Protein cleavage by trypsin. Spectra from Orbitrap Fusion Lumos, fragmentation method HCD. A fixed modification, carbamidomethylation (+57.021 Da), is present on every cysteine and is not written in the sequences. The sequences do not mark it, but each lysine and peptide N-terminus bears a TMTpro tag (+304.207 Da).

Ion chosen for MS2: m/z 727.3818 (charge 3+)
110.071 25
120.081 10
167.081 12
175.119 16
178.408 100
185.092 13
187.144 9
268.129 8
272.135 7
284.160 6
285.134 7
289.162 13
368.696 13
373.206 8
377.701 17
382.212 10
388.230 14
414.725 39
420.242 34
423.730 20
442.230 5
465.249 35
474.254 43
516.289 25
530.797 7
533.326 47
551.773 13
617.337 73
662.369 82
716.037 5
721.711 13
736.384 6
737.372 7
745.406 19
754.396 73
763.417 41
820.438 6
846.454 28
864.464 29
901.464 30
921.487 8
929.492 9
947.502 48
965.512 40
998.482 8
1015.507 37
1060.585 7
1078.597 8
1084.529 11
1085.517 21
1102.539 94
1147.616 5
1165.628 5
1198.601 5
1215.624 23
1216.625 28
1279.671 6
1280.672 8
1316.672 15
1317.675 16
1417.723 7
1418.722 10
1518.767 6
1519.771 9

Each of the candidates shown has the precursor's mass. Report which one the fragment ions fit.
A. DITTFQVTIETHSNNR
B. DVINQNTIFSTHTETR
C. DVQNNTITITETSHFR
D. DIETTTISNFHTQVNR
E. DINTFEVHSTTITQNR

Which one? D, DIETTTISNFHTQVNR.

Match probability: 99%
Matched peaks:
* 110.071 = immonium H
* 120.081 = immonium F
* 175.119 = y1+
* 272.135 = y2-NH3+
* 285.134 = internal-FH
* 289.162 = y2+
* 368.696 = y6-H2O++
* 377.701 = y6++
* 388.230 = y3+
* 420.242 = b1+
* 442.230 = y7-H2O++
* 516.289 = y4+
* 533.326 = b2+
* 551.773 = y9++
* 617.337 = y5+
* 662.369 = b3+
* 721.711 = precursor-NH3+++
* 736.384 = y6-H2O+
* 737.372 = y6-NH3+
* 745.406 = b4-H2O+
* 754.396 = y6+
* 763.417 = b4+
* 846.454 = b5-H2O+
* 864.464 = b5+
* 901.464 = y7+
* 947.502 = b6-H2O+
* 965.512 = b6+
* 998.482 = y8-NH3+
* 1015.507 = y8+
* 1060.585 = b7-H2O+
* 1078.597 = b7+
* 1084.529 = y9-H2O+
* 1085.517 = y9-NH3+
* 1102.539 = y9+
* 1147.616 = b8-H2O+
* 1165.628 = b8+
* 1198.601 = y10-NH3+
* 1215.624 = y10+
* 1216.625 = y10+ isotope
* 1279.671 = b9+
* 1280.672 = b9+ isotope
* 1316.672 = y11+
* 1317.675 = y11+ isotope
* 1417.723 = y12+
* 1418.722 = y12+ isotope
* 1518.767 = y13+
* 1519.771 = y13+ isotope